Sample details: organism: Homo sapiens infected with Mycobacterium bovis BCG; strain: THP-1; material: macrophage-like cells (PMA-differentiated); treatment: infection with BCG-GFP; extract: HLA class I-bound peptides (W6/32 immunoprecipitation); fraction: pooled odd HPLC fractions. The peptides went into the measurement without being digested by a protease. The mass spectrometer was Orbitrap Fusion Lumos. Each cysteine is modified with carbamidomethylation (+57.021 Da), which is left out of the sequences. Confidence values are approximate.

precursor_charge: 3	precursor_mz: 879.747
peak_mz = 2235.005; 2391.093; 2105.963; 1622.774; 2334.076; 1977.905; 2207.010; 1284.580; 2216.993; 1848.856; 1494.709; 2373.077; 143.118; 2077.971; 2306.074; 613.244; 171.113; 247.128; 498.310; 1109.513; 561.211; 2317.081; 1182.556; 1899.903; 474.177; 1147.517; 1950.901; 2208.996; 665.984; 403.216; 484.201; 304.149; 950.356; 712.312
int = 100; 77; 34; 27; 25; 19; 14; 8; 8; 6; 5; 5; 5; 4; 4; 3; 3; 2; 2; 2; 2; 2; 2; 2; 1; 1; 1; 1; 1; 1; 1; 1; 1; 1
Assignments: [(247.128, "y2"), (304.149, "y3"), (403.216, "y4"), (474.177, "b3"), (561.211, "b4"), (1147.517, "b9"), (1284.580, "b10"), (1494.709, "b12"), (1622.774, "b13"), (1848.856, "b15"), (1977.905, "b16"), (2105.963, "b17"), (2235.005, "b18"), (2334.076, "b19"), (2391.093, "b20"), (2216.993, "b18-18"), (2373.077, "b20-18"), (2077.971, "a17"), (2207.010, "a18"), (2306.074, "a19"), (143.118, "internal GI-28"), (171.113, "internal GI"), (484.201, "internal QPEE"), (613.244, "internal PEEQE"), (712.312, "internal PEEQEV")]
Suggested sequence: (ac)-MYHSLSETRHPLQPEEQEVGID (99%)
Mods: acetylation on the N-terminus | Cleavages seen: 12 of 21 | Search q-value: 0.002 | Protein match: TBC1 domain family member 5 (TBC1D5, Q92609) | Location: 1-22 | Order not shown by the fragments: M1-H3, L5-R9, P11-L12, P14-E15, I21-D22